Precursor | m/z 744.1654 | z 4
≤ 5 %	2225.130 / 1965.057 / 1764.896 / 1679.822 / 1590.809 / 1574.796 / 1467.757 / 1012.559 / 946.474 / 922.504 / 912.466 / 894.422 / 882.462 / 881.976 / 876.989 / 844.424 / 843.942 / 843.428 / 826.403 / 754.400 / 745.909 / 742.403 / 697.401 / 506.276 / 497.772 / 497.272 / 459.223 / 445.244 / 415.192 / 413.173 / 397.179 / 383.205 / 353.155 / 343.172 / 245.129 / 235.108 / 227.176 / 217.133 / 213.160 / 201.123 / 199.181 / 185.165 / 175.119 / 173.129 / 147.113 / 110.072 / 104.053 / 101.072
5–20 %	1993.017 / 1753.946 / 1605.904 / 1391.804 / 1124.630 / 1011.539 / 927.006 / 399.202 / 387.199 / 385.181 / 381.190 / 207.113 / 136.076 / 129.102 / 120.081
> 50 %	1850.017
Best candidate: LVQKGTEPSALPFVDPNARPLAPEVSIK, 0.90
Modifications: none; Error: -0.3 ppm; Bond coverage: 7 of 27; Protein's organism: Mus musculus; Precursor neutral mass: 2972.632 Da; Residues the ladder does not order: L1-V2, Q3-A10, V14-D15, P16-I27
Peaks accounted for: y1 +K (147.11) | y13 (1391.80) | y15 +VD (1605.90) | y16 2+ +F (876.99) | y17 +P (1850.02) | b2 +LV (213.16) | b10 (1011.54) | b10 2+ (506.28) | b11 +L (1124.63) | y1-H2O (129.10) | b9-H2O (922.50) | b10-H2O 2+ (497.27) | b10-NH3 2+ (497.77) | a2 (185.17) | int(SI-CO) (173.13) | int(SI) (201.12) | int(PF-CO) (217.13) | int(PF) (245.13) | int(PFVD) (459.22) | immonium Q (101.07) | immonium F (120.08)

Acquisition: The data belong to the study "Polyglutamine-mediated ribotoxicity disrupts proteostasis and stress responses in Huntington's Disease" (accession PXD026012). The study covers Homo sapiens and Mus musculus. Sample details: method: HCD, Orbitrap MS/MS peak list (MaxQuant). Digestion: trypsin. Fragment m/z values are singly charged equivalents where a charge could be assigned, and as recorded otherwise.